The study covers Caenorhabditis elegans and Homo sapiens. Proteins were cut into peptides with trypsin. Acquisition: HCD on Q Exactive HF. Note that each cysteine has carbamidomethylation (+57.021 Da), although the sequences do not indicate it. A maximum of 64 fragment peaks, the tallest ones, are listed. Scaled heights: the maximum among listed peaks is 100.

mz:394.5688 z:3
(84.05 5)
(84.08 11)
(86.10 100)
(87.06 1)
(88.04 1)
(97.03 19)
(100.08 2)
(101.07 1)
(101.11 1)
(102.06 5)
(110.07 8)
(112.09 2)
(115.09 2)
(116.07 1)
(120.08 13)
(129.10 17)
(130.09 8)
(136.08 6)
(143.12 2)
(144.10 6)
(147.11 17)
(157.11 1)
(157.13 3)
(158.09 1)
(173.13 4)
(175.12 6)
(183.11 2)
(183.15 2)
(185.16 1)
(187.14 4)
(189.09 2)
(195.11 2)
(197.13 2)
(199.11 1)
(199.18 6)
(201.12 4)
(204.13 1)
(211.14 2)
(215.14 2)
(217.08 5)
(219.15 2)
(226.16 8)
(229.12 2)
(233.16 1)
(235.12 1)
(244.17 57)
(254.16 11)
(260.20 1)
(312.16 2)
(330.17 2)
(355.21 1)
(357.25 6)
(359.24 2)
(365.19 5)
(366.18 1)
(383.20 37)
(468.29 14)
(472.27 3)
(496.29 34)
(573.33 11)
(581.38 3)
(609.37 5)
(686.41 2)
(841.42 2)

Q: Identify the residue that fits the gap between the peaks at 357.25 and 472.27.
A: Delta = 115.02; match: aspartate (D) (residue mass 115.03).

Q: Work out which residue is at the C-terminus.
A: The residue is lysine (K).

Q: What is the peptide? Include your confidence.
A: RPELITDIPK, almost certain, 99%

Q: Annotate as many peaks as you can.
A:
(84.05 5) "Imm-E-H2O"
(84.08 11) "Imm-K-NH3"
(86.10 100) "Imm-L/I"
(87.06 1) "n/a"
(88.04 1) "Imm-D"
(97.03 19) "n/a"
(100.08 2) "n/a"
(101.07 1) "n/a"
(101.11 1) "Imm-K"
(102.06 5) "Imm-E"
(110.07 8) "n/a"
(112.09 2) "Imm-R-NH3"
(115.09 2) "n/a"
(116.07 1) "n/a"
(120.08 13) "n/a"
(129.10 17) "y1-H2O"
(130.09 8) "y1-NH3"
(136.08 6) "n/a"
(143.12 2) "n/a"
(144.10 6) "n/a"
(147.11 17) "y1"
(157.11 1) "n/a"
(157.13 3) "n/a"
(158.09 1) "n/a"
(173.13 4) "n/a"
(175.12 6) "n/a"
(183.11 2) "n/a"
(183.15 2) "int IP-CO"
(185.16 1) "n/a"
(187.14 4) "int IT-CO"
(189.09 2) "int TD-CO"
(195.11 2) "n/a"
(197.13 2) "int IT-H2O"
(199.11 1) "n/a"
(199.18 6) "n/a"
(201.12 4) "int DI-CO"
(204.13 1) "n/a"
(211.14 2) "int IP"
(215.14 2) "int IT"
(217.08 5) "int TD"
(219.15 2) "n/a"
(226.16 8) "y2-H2O"
(229.12 2) "int DI"
(233.16 1) "n/a"
(235.12 1) "n/a"
(244.17 57) "y2"
(254.16 11) "b2"
(260.20 1) "n/a"
(312.16 2) "int ITD-H2O"
(330.17 2) "int ITD"
(355.21 1) "a3"
(357.25 6) "y3"
(359.24 2) "n/a"
(365.19 5) "b3-H2O"
(366.18 1) "n/a"
(383.20 37) "b3"
(468.29 14) "a4"
(472.27 3) "y4"
(496.29 34) "b4"
(573.33 11) "y5"
(581.38 3) "a5"
(609.37 5) "b5"
(686.41 2) "y6"
(841.42 2) "n/a"